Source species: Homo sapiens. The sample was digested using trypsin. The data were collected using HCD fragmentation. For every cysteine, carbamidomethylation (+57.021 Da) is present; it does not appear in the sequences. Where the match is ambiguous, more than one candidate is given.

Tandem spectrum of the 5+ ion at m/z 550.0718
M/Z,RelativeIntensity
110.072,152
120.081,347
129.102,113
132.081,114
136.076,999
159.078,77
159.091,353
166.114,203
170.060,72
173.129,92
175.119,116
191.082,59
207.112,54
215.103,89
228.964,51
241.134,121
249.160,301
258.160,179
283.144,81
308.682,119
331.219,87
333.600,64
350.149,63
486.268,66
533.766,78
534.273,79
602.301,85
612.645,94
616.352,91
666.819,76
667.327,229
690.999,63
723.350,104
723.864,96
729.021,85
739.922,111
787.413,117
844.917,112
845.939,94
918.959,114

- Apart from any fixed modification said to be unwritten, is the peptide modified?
  No, nothing to report.

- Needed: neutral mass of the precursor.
  The value is 2745.323 Da, the product of (m/z − 1.00728) and 5.

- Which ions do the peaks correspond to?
  175.119,y1
331.219,y2
166.114,y2 2+
616.352,y5
308.682,y5 2+
533.766,y9 2+
602.301,y10 2+
666.819,y11 2+
723.350,y12 2+
787.413,y13 2+
844.917,y14 2+
612.645,y15 3+
729.021,y18 3+
249.160,a2
215.103,int VD
350.149,int YW
110.072,immonium H
120.081,immonium F
136.076,immonium Y
159.091,immonium W

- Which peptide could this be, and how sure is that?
  LYWVDAYFDKIEHSTFDGLDRR [secure, 99%]

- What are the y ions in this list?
  y1, y2, y5, y9, y10, y11, y12, y13, y14, y15 and y18.

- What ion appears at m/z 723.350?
  Ion y12 2+ is the peak at m/z 723.350: the last 12 residues (IEHSTFDGLDRR), charge 2+.

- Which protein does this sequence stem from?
  Low-density lipoprotein receptor-related protein 2 (LRP2, P98164), residues 884 to 905.

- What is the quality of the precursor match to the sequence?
  The calculated m/z is 550.0710, so the error is +1.4 ppm.